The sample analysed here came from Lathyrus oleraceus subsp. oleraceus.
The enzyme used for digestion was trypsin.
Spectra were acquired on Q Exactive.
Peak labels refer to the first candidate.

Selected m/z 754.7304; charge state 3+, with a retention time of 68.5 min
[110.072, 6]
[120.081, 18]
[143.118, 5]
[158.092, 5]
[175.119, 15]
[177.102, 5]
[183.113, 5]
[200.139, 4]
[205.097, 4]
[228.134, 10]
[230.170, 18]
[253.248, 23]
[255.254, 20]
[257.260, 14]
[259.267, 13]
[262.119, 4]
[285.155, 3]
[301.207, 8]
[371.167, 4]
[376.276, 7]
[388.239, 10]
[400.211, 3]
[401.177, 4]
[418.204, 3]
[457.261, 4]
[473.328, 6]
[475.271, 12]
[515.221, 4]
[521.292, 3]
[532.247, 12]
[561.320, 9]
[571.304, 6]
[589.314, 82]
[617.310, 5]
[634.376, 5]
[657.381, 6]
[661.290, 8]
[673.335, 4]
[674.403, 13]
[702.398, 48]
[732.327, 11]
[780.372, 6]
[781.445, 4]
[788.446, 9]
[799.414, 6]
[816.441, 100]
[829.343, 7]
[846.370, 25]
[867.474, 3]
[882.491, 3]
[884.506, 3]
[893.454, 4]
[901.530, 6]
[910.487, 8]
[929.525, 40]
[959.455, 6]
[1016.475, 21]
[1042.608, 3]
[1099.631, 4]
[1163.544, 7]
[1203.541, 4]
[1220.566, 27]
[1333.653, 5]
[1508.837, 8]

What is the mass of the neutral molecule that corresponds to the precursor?
The expression (m/z − 1.00728) × 3 evaluates to 2261.169 Da.

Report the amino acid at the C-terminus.
Arginine [R].

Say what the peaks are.
* 175.119 = y1
* 418.204 = y3
* 532.247 = y4
* 661.290 = y5
* 732.327 = y6
* 846.370 = y7
* 959.455 = y8
* 1016.475 = y9
* 1163.544 = y10
* 1220.566 = y11
* 1333.653 = y12
* 301.207 = b1
* 388.239 = b2
* 475.271 = b3
* 589.314 = b4
* 702.398 = b5
* 816.441 = b6
* 929.525 = b7
* 1042.608 = b8
* 1099.631 = b9
* 158.092 = y1-NH3
* 401.177 = y3-NH3
* 515.221 = y4-NH3
* 829.343 = y7-NH3
* 1203.541 = y11-NH3
* 457.261 = b3-H2O
* 571.304 = b4-H2O
* 799.414 = b6-NH3
* 561.320 = a4
* 674.403 = a5
* 788.446 = a6
* 901.530 = a7
* 177.102 = int GF-CO
* 200.139 = int NL-CO
* 205.097 = int GF
* 228.134 = int NL
* 262.119 = int GFG
* 285.155 = int GIN
* 120.081 = Imm-F
* 230.170 = whole tag

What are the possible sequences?
(tmt)-ASSNLNLLGFGINAENNER (99%)

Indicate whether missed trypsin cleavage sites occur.
None present.

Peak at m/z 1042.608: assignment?
m/z 1042.608 is labelled b8, which refers to the first 8 residues (ASSNLNLL), charge 1+.

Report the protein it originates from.
Convicilin (cvc, Q9M3X6, Pisum sativum), residues 526 to 544.